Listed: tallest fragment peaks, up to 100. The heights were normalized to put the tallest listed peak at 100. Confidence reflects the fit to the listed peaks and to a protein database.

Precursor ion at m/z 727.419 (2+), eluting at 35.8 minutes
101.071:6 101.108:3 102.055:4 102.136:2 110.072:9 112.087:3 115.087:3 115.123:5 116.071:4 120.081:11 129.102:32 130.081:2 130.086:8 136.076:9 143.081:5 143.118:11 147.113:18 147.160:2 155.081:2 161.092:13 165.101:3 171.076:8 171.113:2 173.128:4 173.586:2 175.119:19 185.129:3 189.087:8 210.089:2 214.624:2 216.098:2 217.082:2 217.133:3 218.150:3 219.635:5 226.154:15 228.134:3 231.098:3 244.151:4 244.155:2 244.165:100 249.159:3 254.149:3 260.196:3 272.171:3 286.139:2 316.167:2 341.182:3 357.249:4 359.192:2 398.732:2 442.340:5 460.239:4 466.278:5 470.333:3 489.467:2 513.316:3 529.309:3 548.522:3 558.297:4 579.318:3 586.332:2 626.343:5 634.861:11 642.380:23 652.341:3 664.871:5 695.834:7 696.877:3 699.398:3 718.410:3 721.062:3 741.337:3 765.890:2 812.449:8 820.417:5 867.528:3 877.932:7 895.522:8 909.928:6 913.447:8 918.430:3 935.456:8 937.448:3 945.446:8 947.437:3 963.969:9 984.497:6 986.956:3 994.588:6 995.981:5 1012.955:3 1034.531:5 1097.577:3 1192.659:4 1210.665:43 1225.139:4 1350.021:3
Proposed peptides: no reliable match

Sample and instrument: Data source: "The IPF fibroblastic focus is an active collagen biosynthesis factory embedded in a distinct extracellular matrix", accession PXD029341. Taxon: Homo sapiens. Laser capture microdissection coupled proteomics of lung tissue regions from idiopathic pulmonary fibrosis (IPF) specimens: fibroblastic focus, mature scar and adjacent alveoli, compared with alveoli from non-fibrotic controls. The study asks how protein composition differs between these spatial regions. Sample conditions: material: lung tissue, laser capture microdissected; clinical group: non-fibrotic control. Protease used: trypsin. Data were collected with HCD fragmentation on Q Exactive HF.